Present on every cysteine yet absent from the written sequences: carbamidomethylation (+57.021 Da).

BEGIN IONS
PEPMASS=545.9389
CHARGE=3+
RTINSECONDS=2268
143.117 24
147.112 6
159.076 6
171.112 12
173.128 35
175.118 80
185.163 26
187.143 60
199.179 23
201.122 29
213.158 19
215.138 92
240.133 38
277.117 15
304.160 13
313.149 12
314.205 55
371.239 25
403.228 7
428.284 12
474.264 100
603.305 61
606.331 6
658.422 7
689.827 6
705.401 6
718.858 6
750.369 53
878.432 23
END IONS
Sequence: ASVPSGASTGAFEAVER - secure, 99%
Mods: none
Molecular formula: C69H110N20O26
Matched intensity: 53%
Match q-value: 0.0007
Measured neutral mass: 1634.795 Da
Stretches of unproven order: A1-S2, P4-T9, G10-A11
Assigned peaks:
y1	175.118
y2	304.160
y3	403.228
y4	474.264
y5	603.305
y6	750.369
y8	878.432
y14 2+	689.827
b2	159.076
b3-H2O	240.133
internal AV-CO	143.117
internal AV	171.112
internal FE	277.117
internal PSGA	313.149

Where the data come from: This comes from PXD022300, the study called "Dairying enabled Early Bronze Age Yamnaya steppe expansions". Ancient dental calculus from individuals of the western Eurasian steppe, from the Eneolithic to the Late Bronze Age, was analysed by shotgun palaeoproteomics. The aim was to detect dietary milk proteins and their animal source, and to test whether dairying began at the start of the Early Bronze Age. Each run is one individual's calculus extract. Experimental condition: organism: Homo sapiens; material: dental calculus (ancient). The proteins were cleaved with trypsin. MS instrument: Q Exactive HF.